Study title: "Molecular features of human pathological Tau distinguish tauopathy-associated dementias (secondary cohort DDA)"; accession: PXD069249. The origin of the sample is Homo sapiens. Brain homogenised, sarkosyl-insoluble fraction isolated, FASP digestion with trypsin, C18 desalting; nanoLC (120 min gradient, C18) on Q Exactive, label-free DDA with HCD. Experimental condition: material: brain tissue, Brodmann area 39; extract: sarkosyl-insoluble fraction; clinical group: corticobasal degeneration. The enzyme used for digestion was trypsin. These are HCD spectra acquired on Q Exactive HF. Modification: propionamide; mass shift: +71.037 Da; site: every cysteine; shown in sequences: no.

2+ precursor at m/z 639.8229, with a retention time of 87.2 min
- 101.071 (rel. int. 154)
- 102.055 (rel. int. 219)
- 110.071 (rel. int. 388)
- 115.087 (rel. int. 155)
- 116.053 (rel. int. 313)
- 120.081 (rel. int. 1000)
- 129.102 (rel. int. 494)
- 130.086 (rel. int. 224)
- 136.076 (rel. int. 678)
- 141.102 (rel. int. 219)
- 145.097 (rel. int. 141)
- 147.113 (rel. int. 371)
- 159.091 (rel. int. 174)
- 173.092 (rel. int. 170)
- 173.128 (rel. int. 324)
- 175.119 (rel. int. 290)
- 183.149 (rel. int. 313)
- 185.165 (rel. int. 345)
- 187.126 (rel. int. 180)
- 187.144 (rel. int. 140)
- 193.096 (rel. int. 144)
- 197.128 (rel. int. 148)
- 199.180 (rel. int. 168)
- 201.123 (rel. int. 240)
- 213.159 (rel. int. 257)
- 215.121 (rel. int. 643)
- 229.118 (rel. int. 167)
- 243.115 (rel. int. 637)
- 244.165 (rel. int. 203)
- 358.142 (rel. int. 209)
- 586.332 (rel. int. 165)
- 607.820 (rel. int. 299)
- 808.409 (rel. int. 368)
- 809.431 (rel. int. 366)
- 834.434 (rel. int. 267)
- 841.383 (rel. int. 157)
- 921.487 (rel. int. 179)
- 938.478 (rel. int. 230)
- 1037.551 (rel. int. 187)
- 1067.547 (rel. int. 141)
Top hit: [+27.9949]-PMTLGYWNIR
Estimated probability: 30%
Other candidates: something else, probability 70%
Assigned peaks:
y1	175.119
y6	808.409
y7	921.487
b3	358.142
imm. Y	136.076
imm. W	159.091